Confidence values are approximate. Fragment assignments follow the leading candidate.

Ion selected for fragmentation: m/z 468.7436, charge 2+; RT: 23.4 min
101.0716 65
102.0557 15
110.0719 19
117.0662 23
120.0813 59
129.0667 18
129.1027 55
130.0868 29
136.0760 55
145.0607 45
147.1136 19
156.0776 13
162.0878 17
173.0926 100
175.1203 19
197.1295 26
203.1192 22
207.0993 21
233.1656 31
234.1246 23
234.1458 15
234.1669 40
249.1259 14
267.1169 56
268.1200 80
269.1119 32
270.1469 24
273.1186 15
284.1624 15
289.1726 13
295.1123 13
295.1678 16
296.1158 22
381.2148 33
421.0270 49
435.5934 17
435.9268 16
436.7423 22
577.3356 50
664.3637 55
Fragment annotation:
147.1136: y1 +K
234.1458: y2 +S
381.2148: y3 +F
577.3356: y5 +PV
289.1726: y5^2+
664.3637: y6 +S
145.0607: b2 +SG
273.1186: b3 +Q
129.1027: y1-18
130.0868: y1-17
117.0662: a2
284.1624: int. SPV
101.0716: Q immonium
120.0813: F immonium
Possible identities: {"SGQSPVFSK": "very high, 99%"}
Molecular formula: C41H65N11O14; Monoisotopic mass: 935.4712 Da; Measured neutral mass: 935.473 Da; Order taken from the database: S1-G2, P5-V6

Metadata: The sample derives from Marchantia polymorpha. Digestion: trypsin. Instrument = Q Exactive; fragmentation = HCD.